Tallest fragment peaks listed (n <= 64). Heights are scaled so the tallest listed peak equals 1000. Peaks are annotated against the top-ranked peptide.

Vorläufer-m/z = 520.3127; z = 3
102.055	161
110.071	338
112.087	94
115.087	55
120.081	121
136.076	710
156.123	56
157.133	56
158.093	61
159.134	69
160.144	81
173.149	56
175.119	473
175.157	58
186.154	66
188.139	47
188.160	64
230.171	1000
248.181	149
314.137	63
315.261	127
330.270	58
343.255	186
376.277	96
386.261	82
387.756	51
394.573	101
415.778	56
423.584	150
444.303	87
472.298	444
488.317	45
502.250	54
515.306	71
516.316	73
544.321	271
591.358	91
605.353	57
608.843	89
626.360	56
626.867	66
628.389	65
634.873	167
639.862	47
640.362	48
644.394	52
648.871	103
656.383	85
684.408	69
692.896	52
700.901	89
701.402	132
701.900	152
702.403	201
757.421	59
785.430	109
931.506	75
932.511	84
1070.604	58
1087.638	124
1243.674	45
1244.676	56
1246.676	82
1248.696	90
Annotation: 175.119 y1 +R, 387.756 y4^2+ +LK[TMT6plex]E, 1087.638 y7 +PSE, 544.321 y7^2+, 608.843 y8^2+ +E, 343.255 b1 +[TMT6plex]-L, 472.298 b2 +E, 656.383 b4 +PS, 785.430 b5 +E, 628.389 b7^2+ +LK[TMT6plex], 158.093 y1-NH3, 644.394 y3-NH3, 1070.604 y7-NH3, 315.261 a1, 444.303 a2, 314.137 internal-EPS, 102.055 immonium E, 112.087 immonium R-NH3, 230.171 cleaved tag
Putative peptide: [TMT6plex]-LEPSELK[TMT6plex]ER [99%]
Molecular formula: C63[13C]8H121N15[15N]2O21 | Theoretical neutral mass: 1557.9132 Da | Explained intensity: 44% | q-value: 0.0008 | Protein match: Serine/arginine repetitive matrix protein 2 (Srrm2, Q8BTI8) | Organism: Mus musculus | Neutral mass: 1557.916 Da

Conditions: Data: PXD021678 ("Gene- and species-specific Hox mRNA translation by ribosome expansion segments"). This sample is of Mus musculus origin. The sample: strain: C3H/10T1/2; material: cell lysate; extract: 4xS1m aptamer RNA pulldown, RNase A eluate. The peptides result from digestion with trypsin. Peptides were fragmented with HCD and the spectra were recorded on LTQ Orbitrap Elite.